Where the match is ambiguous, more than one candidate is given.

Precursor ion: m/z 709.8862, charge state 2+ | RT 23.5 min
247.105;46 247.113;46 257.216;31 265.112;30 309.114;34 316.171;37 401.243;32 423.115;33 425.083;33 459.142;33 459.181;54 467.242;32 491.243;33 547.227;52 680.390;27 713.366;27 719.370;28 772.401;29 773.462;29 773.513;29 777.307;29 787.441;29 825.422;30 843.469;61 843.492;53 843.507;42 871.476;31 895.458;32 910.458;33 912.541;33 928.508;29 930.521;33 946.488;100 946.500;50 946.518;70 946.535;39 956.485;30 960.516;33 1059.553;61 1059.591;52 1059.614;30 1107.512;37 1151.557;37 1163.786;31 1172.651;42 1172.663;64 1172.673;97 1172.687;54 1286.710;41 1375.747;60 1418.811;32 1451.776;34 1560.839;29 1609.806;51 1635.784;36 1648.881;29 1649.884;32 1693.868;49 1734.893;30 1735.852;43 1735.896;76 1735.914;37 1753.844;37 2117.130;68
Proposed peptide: LKSGTASVVCLLNN [fairly confident]
PTMs: none
Elemental formula: C60H107N17O20S
Theoretical neutral mass: 1417.7599 Da
Mass error: -1.4 ppm
Share of listed intensity explained: 14%
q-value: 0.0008
Neutral mass: 1417.758 Da
Order not fixed by the main ion series: L1-V9
Marked peaks: 247.105 is y2; 843.492 is b9; 928.508 is b10-H2O; 946.500 is b10; 1059.591 is b11; 1172.673 is b12; 1286.710 is b13

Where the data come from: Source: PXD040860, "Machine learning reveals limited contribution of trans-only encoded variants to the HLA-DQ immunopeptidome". Taxon: Homo sapiens. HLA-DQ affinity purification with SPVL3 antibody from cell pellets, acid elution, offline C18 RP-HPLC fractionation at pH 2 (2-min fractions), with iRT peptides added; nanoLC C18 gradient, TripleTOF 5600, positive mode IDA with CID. Recorded for this sample: run type: fraction series; strain: IHW09052; material: HLA-homozygous B lymphoblastoid cells; medium: RPMI with 15% fetal bovine serum and sodium pyruvate; extract: HLA-DQ-bound peptides (SPVL3 antibody affinity eluate); fraction: RP-HPLC fraction 22. Digestion protocol: none (no protease). Measurements were performed with TripleTOF 5600 as the instrument.